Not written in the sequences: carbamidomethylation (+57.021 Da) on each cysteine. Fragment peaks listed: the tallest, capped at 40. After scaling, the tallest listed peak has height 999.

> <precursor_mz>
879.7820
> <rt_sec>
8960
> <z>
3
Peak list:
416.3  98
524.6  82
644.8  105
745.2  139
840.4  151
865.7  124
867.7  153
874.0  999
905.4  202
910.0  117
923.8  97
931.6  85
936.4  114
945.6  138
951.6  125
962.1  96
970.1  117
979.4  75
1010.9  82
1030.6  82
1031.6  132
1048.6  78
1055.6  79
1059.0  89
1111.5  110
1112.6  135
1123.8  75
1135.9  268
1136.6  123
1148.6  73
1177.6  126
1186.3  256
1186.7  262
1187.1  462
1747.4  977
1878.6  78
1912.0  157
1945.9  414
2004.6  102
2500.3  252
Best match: HETPLLSQLETGPWPSFVSDIKR
Estimated confidence: high
PTMs: none; Monoisotopic mass: 2636.3599 Da; Error: -13.5 ppm; Cleavages seen: 8 of 22; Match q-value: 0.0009; Protein match: Sulfite reductase, dissimilatory-type, subunit alpha (dsrA, A0A975GRQ8); Residues: 4-26; Order not fixed by the main ion series: P4-E10, T11-W14, S16-V18, S19-D20, I21-R23
Ion assignments: 416.3 is y3, 644.8 is b12-H2O²⁺, 745.2 is y13²⁺, 874.0 is precursor-H2O³⁺, 951.6 is y8, 1010.9 is b18²⁺, 1030.6 is y18²⁺ or y9-H2O, 1031.6 is y9-NH3, 1048.6 is y9, 1111.5 is b20²⁺, 1135.9 is y20²⁺, 1148.6 is b10, 1186.3 is y21²⁺, 2500.3 is y22

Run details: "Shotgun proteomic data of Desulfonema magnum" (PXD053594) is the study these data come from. The sample is from Desulfonema magnum str. Montpellier. Sample details: material: cells; medium: 4-hydroxybenzoate; extract: whole-cell lysate, in-solution tryptic digest (shotgun). Protease for the digest: trypsin. Acquired on Bruker Daltonics amaZon series. Fragment tolerance: 0.5 m/z.